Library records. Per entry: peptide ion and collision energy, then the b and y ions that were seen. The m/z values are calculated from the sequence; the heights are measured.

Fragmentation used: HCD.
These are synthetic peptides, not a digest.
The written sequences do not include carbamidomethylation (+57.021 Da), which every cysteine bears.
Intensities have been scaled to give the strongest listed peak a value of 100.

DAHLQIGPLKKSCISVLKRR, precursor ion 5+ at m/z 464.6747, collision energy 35
175.119  49 (y1)
187.071  3 (b2)
283.140  22 (b5++)
286.703  5 (y4++)
324.130  74 (b3)
331.220  3 (y2)
336.237  4 (y5++)
339.682  2 (b6++)
344.543  1 (y8+++)
368.193  2 (b7++)
379.753  25 (y6++)
416.252  5 (y10+++)
430.251  1 (b12+++)
436.295  13 (y7++)
437.214  47 (b4)
458.950  37 (y11+++)
496.645  34 (y12+++)
516.311  11 (y8++)
528.996  92 (y13+++)
548.003  100 (y14+++)
559.827  67 (y9++)
565.273  99 (b5)
572.399  3 (y4)
583.322  1 (b16+++)
585.698  13 (y15+++)
601.356  1 (b11++)
623.874  94 (y10++)
628.384  2 (y16+++)
666.079  2 (y17+++)
678.357  3 (b6)
687.922  67 (y11++)
735.378  5 (b7)
744.464  28 (y12++)
758.500  2 (y6)
792.990  2 (y13++)
821.501  3 (y14++)

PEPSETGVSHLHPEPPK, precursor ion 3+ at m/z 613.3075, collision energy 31
147.113  7 (y1)
227.103  43 (b2)
244.166  11 (y2)
324.155  5 (b3)
341.218  67 (y3)
470.261  2 (y4)
567.314  13 (y5)
599.322  7 (y11++)
636.304  13 (b12++)
649.846  9 (y12++)
684.831  4 (b13++)
704.373  6 (y6)
714.367  6 (y13++)
749.352  6 (b14++)
757.884  15 (y14++)
806.410  100 (y15++)
817.457  2 (y7)
870.931  5 (y16++)
954.516  2 (y8)
1041.548  5 (y9)
1271.601  17 (b12)

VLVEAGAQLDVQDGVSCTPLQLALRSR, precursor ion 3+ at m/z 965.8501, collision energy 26
175.119  13 (y1)
213.160  82 (b2)
312.228  8 (b3)
441.271  9 (b4)
512.308  13 (b5)
701.385  4 (y12++)
779.430  16 (y14++)
900.973  7 (y16++)
950.507  13 (y17++)
1008.021  22 (y18++)
1064.563  16 (y19++)
1128.592  50 (y20++)
1164.110  9 (y21++)
1192.621  57 (y22++)
1228.140  33 (y23++)
1292.661  38 (y24++)
1342.195  100 (y25++)

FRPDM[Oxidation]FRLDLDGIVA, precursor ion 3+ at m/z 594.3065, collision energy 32
189.123  21 (y2)
304.177  3 (b2)
516.257  5 (b4)
597.790  8 (b9++)
654.332  4 (b10++)
711.845  17 (b11++)
740.356  100 (b12++)
796.898  79 (b13++)
846.432  5 (b14++)

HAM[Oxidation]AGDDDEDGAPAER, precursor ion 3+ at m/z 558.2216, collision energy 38
175.119  21 (y1)
209.103  12 (b2)
236.629  37 (y4++)
304.162  4 (y2)
356.139  9 (b3)
358.172  5 (y7++)
375.199  14 (y3)
427.176  15 (b4)
472.251  100 (y4)
484.197  10 (b5)
543.289  17 (y5)
599.224  14 (b6)
600.310  43 (y6)
714.251  15 (b7)
715.337  24 (y7)
829.278  27 (b8)

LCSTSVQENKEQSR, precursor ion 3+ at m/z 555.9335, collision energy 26
274.122  19 (b2)
361.154  1 (b3)
381.199  1 (y6++)
390.210  1 (y3)
509.749  2 (y8++)
519.252  1 (y4)
559.283  2 (y9++)
602.799  5 (y10++)
653.323  9 (y11++)
696.839  100 (y12++)
776.855  31 (y13++)
890.433  1 (y7)
1018.491  1 (y8)

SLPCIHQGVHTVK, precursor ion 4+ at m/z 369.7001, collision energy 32
147.113  100 (y1)
201.123  63 (b2)
242.648  11 (y4++)
246.181  31 (y2)
292.182  6 (y5++)
347.229  32 (y3)
377.191  19 (b10+++)
425.892  23 (y11+++)
453.251  42 (y8++)
458.207  22 (b4)
484.288  29 (y4)
509.793  9 (y9++)
583.356  8 (y5)
589.809  27 (y10++)
640.378  48 (y6)
768.436  20 (y7)
905.495  15 (y8)

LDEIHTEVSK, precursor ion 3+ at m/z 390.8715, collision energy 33
147.113  58 (y1)
229.118  20 (b2)
234.145  75 (y2)
333.213  27 (y3)
350.685  100 (y6++)
358.161  8 (b3)
407.227  46 (y7++)
419.701  1 (b7++)
462.256  21 (y4)
471.245  1 (b4)
471.748  14 (y8++)
529.262  96 (y9++)
563.304  77 (y5)
700.362  77 (y6)
709.352  2 (b6)
813.446  14 (y7)

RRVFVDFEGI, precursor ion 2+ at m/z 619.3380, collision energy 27
132.102  2 (y1)
189.123  4 (y2)
329.711  2 (b5++)
387.224  100 (b6++)
460.759  2 (b7++)
465.234  4 (y4)
525.280  21 (b8++)
553.791  7 (b9++)
773.442  6 (b6)

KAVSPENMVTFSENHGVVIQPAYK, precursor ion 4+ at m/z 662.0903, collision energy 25
147.113  4 (y1)
299.208  5 (b3)
306.671  2 (b6++)
310.176  2 (y2)
363.693  6 (b7++)
386.240  3 (b4)
429.213  11 (b8++)
478.266  9 (y4)
478.747  6 (b9++)
529.271  7 (b10++)
530.275  3 (y14+++)
563.958  3 (y15+++)
606.325  4 (y5)
612.335  6 (b6)
613.338  9 (y11++)
646.321  2 (b12++)
677.859  3 (y12++)
719.409  3 (y6)
721.375  23 (y13++)
726.378  32 (b7)
794.910  30 (y14++)
845.433  100 (y15++)
857.419  34 (b8)
894.968  22 (y16++)
956.487  7 (b9)
960.488  2 (y17++)
974.567  3 (y9)
1017.509  2 (y18++)
1084.544  2 (b20++)

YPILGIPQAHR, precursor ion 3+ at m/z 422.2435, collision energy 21
156.593  1 (y2++)
175.119  5 (y1)
192.111  2 (y3++)
261.123  13 (b2)
304.667  100 (y5++)
312.178  6 (y2)
361.209  2 (y6++)
374.207  6 (b3)
383.215  22 (y3)
389.720  10 (y7++)
446.262  26 (y8++)
487.292  4 (b4)
502.804  19 (y9++)
511.274  11 (y4)
544.313  17 (b5)
545.806  1 (b10++)
551.330  27 (y10++)
608.326  50 (y5)
657.397  20 (b6)
721.410  1 (y6)
754.450  1 (b7)
778.432  8 (y7)
882.508  1 (b8)
891.516  3 (y8)